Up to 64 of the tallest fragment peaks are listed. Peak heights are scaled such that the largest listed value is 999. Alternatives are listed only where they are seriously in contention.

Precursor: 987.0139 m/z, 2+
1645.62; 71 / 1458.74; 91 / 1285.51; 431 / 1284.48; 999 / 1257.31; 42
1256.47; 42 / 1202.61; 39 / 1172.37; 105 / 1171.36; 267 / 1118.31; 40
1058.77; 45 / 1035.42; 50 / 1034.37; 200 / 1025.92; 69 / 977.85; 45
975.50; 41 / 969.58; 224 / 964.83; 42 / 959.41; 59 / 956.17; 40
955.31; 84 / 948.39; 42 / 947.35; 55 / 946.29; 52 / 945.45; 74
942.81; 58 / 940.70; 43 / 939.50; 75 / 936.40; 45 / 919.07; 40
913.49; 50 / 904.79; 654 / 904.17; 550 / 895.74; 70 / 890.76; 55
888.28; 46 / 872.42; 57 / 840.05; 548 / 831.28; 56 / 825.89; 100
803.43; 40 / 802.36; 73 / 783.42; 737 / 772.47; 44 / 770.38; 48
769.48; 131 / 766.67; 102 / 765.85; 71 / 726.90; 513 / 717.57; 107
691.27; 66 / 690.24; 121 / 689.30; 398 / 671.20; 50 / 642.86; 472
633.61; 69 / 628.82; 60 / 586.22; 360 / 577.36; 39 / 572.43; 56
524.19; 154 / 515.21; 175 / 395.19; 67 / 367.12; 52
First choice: (tmt)-IGDQEFDHLPALLEF
Reliability: 0.99
Modified residues: a TMT 6/10/11-plex tag on the N-terminus | Precursor error: -0.6 ppm | Intensity explained: 66% | Bond coverage: 9 of 14 | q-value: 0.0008 | Protein match: Crk-like protein (CRKL, P46109) | Position in protein: 73-87 | Observed mass: 1972.013 Da | Peptide ends: one end was not made by the enzyme | Residues whose order the peaks leave open: I1-D3, Q4-E5, F6-D7, P10-A11
Annotation: {"b3": 515.21, "b8(2+)": 586.22, "b9(2+)": 642.86, "y6-18": 671.20, "y6": 689.30, "y6 iso1": 690.24, "b11(2+)": 726.90, "b5": 772.47, "b12(2+)": 783.42, "y7": 802.36, "y7 iso1": 803.43, "b13(2+)": 840.05, "b14(2+)": 904.79, "y8": 939.50, "b7": 1034.37, "b7 iso1": 1035.42, "b8": 1171.36, "b8 iso1": 1172.37, "a9": 1256.47, "b9": 1284.48, "b9 iso1": 1285.51, "y12": 1458.74}

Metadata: Organism(s): Homo sapiens. enzyme=trypsin. The fragmentation method was CID, and the measurements were made on Orbitrap Fusion Lumos. Fragment masses are of low resolution, good to about 0.5 m/z.